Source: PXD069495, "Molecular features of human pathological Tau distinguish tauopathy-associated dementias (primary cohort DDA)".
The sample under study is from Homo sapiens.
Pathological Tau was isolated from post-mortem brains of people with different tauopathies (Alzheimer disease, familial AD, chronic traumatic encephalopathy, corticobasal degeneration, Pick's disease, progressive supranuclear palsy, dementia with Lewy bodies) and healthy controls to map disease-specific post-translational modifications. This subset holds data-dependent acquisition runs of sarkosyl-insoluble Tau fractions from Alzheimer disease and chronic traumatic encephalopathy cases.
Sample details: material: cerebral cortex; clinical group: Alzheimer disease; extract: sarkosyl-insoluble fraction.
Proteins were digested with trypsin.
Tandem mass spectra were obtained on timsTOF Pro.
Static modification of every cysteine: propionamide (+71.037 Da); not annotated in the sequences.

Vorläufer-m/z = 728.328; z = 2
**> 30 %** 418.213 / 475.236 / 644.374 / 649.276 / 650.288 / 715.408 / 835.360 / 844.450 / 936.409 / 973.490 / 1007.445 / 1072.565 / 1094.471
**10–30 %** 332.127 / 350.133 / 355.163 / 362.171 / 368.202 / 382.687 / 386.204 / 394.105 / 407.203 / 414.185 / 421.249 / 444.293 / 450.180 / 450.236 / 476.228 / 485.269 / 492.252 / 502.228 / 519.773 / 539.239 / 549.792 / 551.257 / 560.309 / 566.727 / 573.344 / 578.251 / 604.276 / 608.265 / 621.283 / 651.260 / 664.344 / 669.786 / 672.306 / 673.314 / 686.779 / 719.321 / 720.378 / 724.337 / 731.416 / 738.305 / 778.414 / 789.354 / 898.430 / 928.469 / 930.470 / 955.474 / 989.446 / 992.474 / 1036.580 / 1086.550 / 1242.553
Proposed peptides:
1) VDFSATWCGPCK | firm, 99%
Mods: only the fixed ones
Monoisotopic mass: 1454.6323 Da
Cleavages seen: 7 of 11
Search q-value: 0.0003
Source protein: Thioredoxin (TXN, P10599)
Taxon: Homo sapiens
Order not fixed by the main ion series: V1-F3, P10-K12
Interpreted peaks:
- DFS-H2O internal, 332.13
- DFS internal, 350.13
- b3, 362.17
- y3, 418.21
- y4, 475.24
- b5-H2O, 502.23
- b6, 621.28
- y5, 649.28
- y11-H2O^2+, 669.79
- precursor-H2O^2+, 719.32
- b7-H2O, 789.35
- y6, 835.36
- y7, 936.41
- y8, 1007.45
- y9, 1094.47